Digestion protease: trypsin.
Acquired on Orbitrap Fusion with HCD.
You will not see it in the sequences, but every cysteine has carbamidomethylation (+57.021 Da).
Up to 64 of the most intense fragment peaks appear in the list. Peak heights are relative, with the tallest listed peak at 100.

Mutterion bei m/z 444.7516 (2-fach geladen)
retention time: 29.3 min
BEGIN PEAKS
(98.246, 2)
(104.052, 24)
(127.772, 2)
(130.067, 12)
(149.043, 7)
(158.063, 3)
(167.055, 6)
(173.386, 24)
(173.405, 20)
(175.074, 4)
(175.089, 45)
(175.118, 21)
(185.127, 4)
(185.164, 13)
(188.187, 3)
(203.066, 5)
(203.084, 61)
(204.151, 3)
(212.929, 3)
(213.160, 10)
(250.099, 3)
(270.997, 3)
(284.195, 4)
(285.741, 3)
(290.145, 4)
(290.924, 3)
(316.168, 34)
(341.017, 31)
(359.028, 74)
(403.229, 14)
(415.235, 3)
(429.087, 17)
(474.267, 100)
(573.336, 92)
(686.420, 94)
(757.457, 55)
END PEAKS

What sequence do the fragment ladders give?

Precursor (2+) at m/z 444.7516: neutral mass 887.489 Da.

From the C-terminus, the y series, with water plus one proton (19.018) as its origin:
y1 175.118: +156.100 = R
y2 290.145: +115.027 = D
y3 403.229: +113.084 = L/I
y4 474.267: +71.038 = A
y5 573.336: +99.069 = V
y6 686.420: +113.084 = L/I
y7 757.457: +71.037 = A
From the final y ion to the full peptide (MH+): 131.04 = M

b series, read from the N-terminus, beginning at a proton (1.007):
b2 203.084: +202.077 = possibly A + M, or D + S, or T + T
b3 316.168: +113.084 = L/I
b4 415.235: +99.067 = V

Sequence matched: MALVALDR (theoretical mass 887.490 Da). The masses do not tell L from I, so that choice is not read from the ladders.

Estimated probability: 0.99
Fragment annotation: y1 at 175.118, y2 at 290.145, y3 at 403.229, y4 at 474.267, y5 at 573.336, y6 at 686.420, y7 at 757.457, b2 at 203.084, b3 at 316.168, b4 at 415.235, a2 at 175.089, AL internal at 185.127, LV-CO internal at 185.164, LV internal at 213.160, ALV internal at 284.195, immonium M at 104.052